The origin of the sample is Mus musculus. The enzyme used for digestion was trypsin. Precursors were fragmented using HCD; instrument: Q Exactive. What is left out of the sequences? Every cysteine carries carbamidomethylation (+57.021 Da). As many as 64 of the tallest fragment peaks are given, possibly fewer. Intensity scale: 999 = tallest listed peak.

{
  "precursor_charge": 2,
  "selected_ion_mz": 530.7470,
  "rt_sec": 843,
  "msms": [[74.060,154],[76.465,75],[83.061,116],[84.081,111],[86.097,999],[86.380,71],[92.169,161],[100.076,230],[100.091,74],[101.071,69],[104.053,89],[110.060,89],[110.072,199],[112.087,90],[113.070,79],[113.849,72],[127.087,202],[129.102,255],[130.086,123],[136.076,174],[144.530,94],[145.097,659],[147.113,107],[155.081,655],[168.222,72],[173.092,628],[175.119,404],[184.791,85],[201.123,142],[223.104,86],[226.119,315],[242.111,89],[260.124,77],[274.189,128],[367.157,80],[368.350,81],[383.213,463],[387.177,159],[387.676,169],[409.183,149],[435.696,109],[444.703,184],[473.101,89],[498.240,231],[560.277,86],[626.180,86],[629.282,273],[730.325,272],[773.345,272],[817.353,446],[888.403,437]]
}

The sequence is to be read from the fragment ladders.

Taking the precursor at m/z 530.7470 with its charge of 2+, we get a neutral mass of 1059.479 Da.

We read the y series from the C-terminus, starting from water plus a proton (19.018):
y1 175.119: +156.101 = R
y3 383.213: +208.094 = a gap consistent with A + H
y4 498.240: +115.027 = D
y5 629.282: +131.042 = M
y6 730.325: +101.043 = T
y7 817.353: +87.028 = S
y8 888.403: +71.050 = A
End of the y ladder to MH+: 172.08 = a gap consistent with A + T

Together the steps give {172.08}ASTMD{208.094}R, with each open stretch written as its mass.

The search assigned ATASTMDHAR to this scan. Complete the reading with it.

172.08: AT, 172.085 by calculation
208.094: HA, 208.096 by calculation
Its calculated mass is 1059.477 Da, and the precursor gives 1059.479.

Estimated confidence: confident, 99%
Ions assigned: 175.119 [y_1] | 383.213 [y_3] | 498.240 [y_4] | 629.282 [y_5] | 730.325 [y_6] | 817.353 [y_7] | 409.183 [y_7^2+] | 888.403 [y_8] | 444.703 [y_8^2+] | 173.092 [b_2] | 435.696 [y_8-H2O^2+] | 155.081 [b_2-H2O] | 226.119 [b_3-H2O] | 145.097 [a_2] | 242.111 [internal TAS-H2O] | 260.124 [internal TAS] | 74.060 [immonium T] | 104.053 [immonium M] | 110.072 [immonium H] | 112.087 [immonium R-NH3]